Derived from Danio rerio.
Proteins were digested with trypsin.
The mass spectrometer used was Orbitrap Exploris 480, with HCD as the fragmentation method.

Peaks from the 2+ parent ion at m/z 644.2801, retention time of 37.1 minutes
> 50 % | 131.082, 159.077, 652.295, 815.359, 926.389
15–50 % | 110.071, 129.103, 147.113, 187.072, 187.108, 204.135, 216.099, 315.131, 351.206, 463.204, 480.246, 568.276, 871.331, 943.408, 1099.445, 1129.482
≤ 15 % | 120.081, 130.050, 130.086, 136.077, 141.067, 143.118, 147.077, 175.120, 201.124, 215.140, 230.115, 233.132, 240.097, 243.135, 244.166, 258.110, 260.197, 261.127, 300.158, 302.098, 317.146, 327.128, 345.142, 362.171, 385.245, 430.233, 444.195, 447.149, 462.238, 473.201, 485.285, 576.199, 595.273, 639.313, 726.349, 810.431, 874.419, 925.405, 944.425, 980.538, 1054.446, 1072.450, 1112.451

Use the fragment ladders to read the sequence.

Precursor (2+) at m/z 644.2801: neutral mass 1286.546 Da.

y ladder as read from the C-terminus, with water plus a proton (19.018) as the base:
y1 147.113: +128.095 = K
y2 204.135: +57.022 = G
y3 351.206: +147.071 = F
y4 480.246: +129.040 = E
y5 595.273: +115.027 = D
y6 652.295: +57.022 = G
y7 815.359: +163.064 = Y
y 1129.482: +314.123 = possibly Q + W (order not shown)
Going from the last y ion to the whole peptide (MH+): 158.07 = possibly A + S, or G + T (order not shown)

b ladder as read from the N-terminus, with a proton (1.007) as the base:
b2 159.077: +158.070 = possibly A + S, or G + T (order not shown)
b3 216.099: +57.022 = G
b4 345.142: +129.043 = E
b5 473.201: +128.059 = Q

Together the steps give {158.070}GEQYGDEFGK, with each open stretch written as its mass.

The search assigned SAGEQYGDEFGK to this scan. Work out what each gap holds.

SA accounts for the 158.070 gap (calc. 158.069).
Total: 1286.542 Da calculated, 1286.546 Da from the precursor.

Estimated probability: 99%
Identified fragments:
147.113  y(1)
204.135  y(2)
351.206  y(3)
480.246  y(4)
595.273  y(5)
652.295  y(6)
815.359  y(7)
1129.482  y(10)
159.077  b(2)
216.099  b(3)
345.142  b(4)
473.201  b(5)
129.103  y(1)-18
130.086  y(1)-17
187.108  y(2)-17
462.238  y(4)-18
925.405  y(8)-18
926.389  y(8)-17
463.204  y(8)-18(2+)
1054.446  y(9)-18
1112.451  y(10)-17
141.067  b(2)-18
327.128  b(4)-18
131.082  a(2)
317.146  a(4)
187.072  int(GE)
230.115  int(EQ-28)
240.097  int(EQ-18)
258.110  int(EQ)
302.098  int(GDE)
315.131  int(GEQ)
120.081  immonium F
136.077  immonium Y